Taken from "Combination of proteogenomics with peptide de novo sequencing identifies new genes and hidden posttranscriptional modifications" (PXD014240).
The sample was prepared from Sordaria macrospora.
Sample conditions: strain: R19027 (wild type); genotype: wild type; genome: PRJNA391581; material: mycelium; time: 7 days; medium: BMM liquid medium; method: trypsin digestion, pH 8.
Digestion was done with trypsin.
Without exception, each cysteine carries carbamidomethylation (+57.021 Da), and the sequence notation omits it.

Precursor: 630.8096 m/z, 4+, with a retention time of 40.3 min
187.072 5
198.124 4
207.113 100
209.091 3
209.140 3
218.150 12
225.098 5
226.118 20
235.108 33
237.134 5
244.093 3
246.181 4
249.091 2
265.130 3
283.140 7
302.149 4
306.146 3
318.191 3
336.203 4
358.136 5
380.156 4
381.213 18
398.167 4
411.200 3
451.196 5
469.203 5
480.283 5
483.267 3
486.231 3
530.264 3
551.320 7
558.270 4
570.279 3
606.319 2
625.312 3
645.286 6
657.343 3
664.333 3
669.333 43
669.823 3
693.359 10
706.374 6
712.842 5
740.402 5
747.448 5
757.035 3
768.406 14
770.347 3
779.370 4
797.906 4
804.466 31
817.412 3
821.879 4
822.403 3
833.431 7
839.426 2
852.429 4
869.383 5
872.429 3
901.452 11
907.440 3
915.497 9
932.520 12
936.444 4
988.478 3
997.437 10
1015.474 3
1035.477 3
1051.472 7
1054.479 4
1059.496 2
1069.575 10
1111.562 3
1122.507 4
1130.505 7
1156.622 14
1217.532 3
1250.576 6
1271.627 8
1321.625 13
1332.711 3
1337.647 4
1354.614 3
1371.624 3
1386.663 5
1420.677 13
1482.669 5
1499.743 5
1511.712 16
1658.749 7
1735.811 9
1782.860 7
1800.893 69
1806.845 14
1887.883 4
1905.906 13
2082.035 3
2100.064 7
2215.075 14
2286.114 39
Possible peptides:
  AYADGNKPGFIDDSHQGPVAVYAK, 99%
Mods: none
Formula: C113H166N30O36
Precursor mass error: +0.5 ppm
Bond coverage: 17 of 23
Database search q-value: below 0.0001
Protein match: lytic cellulose monooxygenase (C4-dehydrogenating) (SMACR_01808, A0A8S9A2X0)
Neutral mass: 2519.209 Da
Identified fragments:
207.113: a2
1800.893: y17
2286.114: y22
235.108: b2
804.466: y8
381.213: y3
2215.075: y21
1156.622: y11
932.520: y9
218.150: y2
1069.575: y10
915.497: y9-NH3
1271.627: y12
283.140: int. QGP
1782.860: y17-H2O
2100.064: y20
551.320: y5
645.286: int. PGFIDD
480.283: y4
747.448: y7
1499.743: y14
1386.663: y13
187.072: int. AD
358.136: int. ADGN
225.098: int. SH
302.149: int. PGF
852.429: y16^2
306.146: b3
530.264: int. PGFID
2082.035: y20-H2O
244.093: int. ADG
Likely co-fragmented peptide: HVVFGEVADDQSM[+15.9949]NVVK, 3+, precursor 630.64. Ions: b2 237.134, y2 246.181, b3 336.203, b6 669.333, y6 693.359, b7 768.406, y8 936.444, y9 1051.472, y10 1122.507